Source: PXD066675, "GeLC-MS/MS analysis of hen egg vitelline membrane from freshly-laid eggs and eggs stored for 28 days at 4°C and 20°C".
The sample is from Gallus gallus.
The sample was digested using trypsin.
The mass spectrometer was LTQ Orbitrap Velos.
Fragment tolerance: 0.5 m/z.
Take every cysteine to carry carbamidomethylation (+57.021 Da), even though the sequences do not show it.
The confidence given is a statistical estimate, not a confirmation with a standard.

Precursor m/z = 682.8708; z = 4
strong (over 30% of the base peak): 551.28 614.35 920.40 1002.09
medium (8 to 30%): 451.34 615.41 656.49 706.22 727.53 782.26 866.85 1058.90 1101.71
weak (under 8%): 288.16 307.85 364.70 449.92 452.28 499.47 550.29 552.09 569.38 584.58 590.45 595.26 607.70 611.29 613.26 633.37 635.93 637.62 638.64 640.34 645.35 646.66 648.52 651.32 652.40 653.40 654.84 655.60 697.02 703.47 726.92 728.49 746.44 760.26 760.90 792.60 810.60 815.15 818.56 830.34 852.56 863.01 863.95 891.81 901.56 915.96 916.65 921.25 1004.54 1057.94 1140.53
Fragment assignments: y2 +IR = 288.16 | y3 +Y = 451.34 | y4 +Y = 614.35 | y5 +L = 727.53 | y8 +GGY = 1004.54 | b15²⁺ = 863.01 | b17²⁺ +GG = 920.40 | b19³⁺ +YL = 706.22 | y15²⁺ or y22-H2O³⁺ = 866.85 | y5 M+1 = 728.49
Shortlist: {"IKLPYPWVGTGHLVYGGYLYYIR": "99%"}
Modifications: none; Chemical formula: C136H194N30O30; Monoisotopic mass: 2727.4577 Da; Explained intensity: 27%; Bonds covered: 6 of 22; Source protein: Olfactomedin-like protein 3 (OLFML3, Q25C36); Position in protein: 199-221; Protein's organism: Gallus gallus; Order taken from the database: I1-Y15, I22-R23